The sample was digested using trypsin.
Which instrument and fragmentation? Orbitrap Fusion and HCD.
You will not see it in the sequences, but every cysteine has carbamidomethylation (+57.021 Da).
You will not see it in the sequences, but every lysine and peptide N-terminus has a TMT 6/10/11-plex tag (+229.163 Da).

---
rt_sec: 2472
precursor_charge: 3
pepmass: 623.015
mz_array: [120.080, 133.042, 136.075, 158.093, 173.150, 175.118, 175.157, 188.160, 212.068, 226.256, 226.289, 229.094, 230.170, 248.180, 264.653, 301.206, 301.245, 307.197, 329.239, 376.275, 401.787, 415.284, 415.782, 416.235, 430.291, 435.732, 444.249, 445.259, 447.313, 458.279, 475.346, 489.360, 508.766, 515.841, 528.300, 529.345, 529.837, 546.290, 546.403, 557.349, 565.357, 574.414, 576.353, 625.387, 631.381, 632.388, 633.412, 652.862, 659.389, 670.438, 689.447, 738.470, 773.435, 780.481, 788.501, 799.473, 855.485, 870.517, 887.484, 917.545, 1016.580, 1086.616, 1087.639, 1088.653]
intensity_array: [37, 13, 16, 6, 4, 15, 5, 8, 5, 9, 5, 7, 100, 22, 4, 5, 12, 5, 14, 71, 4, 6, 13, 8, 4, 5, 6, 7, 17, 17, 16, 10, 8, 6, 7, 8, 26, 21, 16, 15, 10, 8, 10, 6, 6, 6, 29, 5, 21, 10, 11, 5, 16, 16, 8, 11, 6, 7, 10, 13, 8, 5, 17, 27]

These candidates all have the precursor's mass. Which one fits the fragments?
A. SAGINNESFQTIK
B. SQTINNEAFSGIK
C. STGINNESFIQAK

SQTINNEAFSGIK, labeled B.

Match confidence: almost certain, 99%
Peak annotations: intact tag at 230.170, y1+ at 376.275, imm(F) at 120.080, y4+ at 633.412, b4+ at 659.389, b5+ at 773.435, y5+ at 780.481, y2+ at 489.360, b6+ at 887.484, b3-H2O+ at 528.300, b2+ at 445.259